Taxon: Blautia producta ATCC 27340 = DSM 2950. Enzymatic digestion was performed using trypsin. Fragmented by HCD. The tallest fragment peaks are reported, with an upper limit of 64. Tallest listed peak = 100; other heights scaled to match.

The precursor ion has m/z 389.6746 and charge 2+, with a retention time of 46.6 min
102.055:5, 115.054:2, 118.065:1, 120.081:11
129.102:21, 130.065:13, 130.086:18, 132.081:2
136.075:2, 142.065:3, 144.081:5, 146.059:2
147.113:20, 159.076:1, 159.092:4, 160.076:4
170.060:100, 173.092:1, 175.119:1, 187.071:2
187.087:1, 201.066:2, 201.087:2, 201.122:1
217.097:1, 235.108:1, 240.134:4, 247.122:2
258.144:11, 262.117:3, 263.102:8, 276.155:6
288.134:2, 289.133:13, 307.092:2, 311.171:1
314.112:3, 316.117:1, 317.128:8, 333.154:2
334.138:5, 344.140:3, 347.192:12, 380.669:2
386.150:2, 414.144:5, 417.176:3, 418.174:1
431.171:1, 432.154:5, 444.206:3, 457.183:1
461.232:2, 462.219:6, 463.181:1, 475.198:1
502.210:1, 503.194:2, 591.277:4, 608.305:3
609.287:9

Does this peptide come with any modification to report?
No, none to report.

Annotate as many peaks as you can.
- 147.11: y1 +K
- 276.16: y2 +E
- 347.19: y3 +A
- 187.07: b2 +EG
- 432.15: b4 +NM
- 503.19: b5 +A
- 129.10: y1-H2O
- 130.09: y1-NH3
- 258.14: y2-H2O
- 414.14: b4-H2O
- 102.06: a1
- 159.08: a2
- 475.20: a5
- 380.67: prec-H2O++
- 317.13: int(NMA)

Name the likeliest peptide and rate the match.
EGNMAEK
Conf.: probable

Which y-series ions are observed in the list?
y1, y2 and y3.

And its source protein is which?
PadR family transcriptional regulator (GXM18_19855, A0ABX6JBP6), residues 62 to 68.

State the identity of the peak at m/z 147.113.
Ion: y1. m/z: 147.113. Corresponds to the last residue (K), charge 1+.

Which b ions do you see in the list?
b2, b4 and b5.